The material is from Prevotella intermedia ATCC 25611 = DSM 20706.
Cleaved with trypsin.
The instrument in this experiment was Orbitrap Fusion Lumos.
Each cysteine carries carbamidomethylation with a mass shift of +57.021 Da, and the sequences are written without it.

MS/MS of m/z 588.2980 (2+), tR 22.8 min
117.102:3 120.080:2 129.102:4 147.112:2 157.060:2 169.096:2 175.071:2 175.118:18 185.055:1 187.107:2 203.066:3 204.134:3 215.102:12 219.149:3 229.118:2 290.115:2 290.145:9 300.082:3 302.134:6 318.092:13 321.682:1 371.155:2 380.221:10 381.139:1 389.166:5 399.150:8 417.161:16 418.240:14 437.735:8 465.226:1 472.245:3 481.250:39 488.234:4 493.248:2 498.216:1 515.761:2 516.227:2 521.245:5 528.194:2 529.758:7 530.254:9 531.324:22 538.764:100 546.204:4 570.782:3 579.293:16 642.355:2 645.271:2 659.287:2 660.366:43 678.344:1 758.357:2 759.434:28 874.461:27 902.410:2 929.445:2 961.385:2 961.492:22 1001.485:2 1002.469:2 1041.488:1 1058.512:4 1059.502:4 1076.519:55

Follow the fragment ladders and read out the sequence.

Precursor m/z 588.2980, charge 2+, neutral mass 1174.581 Da.

y ions, from the C-terminus, starting at water plus a proton (19.018):
y1 175.118: +156.100 = R
y2 290.145: +115.027 = D
y3 418.240: +128.095 = K
y4 531.324: +113.084 = L/I
y5 660.366: +129.042 = E
y6 759.434: +99.068 = V
y7 874.461: +115.027 = D
y8 961.492: +87.031 = S
y9 1076.519: +115.027 = possibly D
Delta (MH+ - last y): 99.07 = V

b series, N-terminal end first, starting from the mass of a proton (1.007):
b2 215.102: +214.095 = a gap consistent with D + V
b3 302.134: +87.032 = S
b4 417.161: +115.027 = D
b5 516.227: +99.066 = V
b6 645.271: +129.044 = E
b7 758.357: +113.086 = L/I
b9 1001.485: +243.128 = a gap consistent with D + K, or R + S
Between the last b ion and the whole peptide (MH+ - H2O): 156.09 = R

The steps fix V{115.027}SDVELKDR, where a mass stands for residues that they leave open. Leu and Ile weigh the same, so both are written L.

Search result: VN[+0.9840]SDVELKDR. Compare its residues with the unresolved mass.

- N[+0.9840]: calculated 115.027, observed 115.027
Calculated mass 1174.583 Da; observed 1174.581 Da.

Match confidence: near certain, 99%
Peaks accounted for: N[+0.9840]S-CO internal = 175.071; y1 = 175.118; N[+0.9840]S-H2O internal = 185.055; a2 = 187.107; N[+0.9840]S internal = 203.066; b2 = 215.102; VE internal = 229.118; y2 = 290.145; N[+0.9840]SD-H2O internal = 300.082; b3 = 302.134; N[+0.9840]SD internal = 318.092; y5-H2O 2+ = 321.682; y6 2+ = 380.221; a4 = 389.166; b4-H2O = 399.150; b4 = 417.161; y3 = 418.240; y7 2+ = 437.735; y8-H2O 2+ = 472.245; y8 2+ = 481.250; a5 = 488.234; b5-H2O = 498.216; b5 = 516.227; y9-H2O 2+ = 529.758; y9-NH3 2+ = 530.254; y4 = 531.324; y9 2+ = 538.764; prec-H2O 2+ = 579.293; y5-H2O = 642.355; b6 = 645.271; y5 = 660.366; b7 = 758.357; y6 = 759.434; y7 = 874.461; y8 = 961.492; b9 = 1001.485; y9-H2O = 1058.512; y9-NH3 = 1059.502; y9 = 1076.519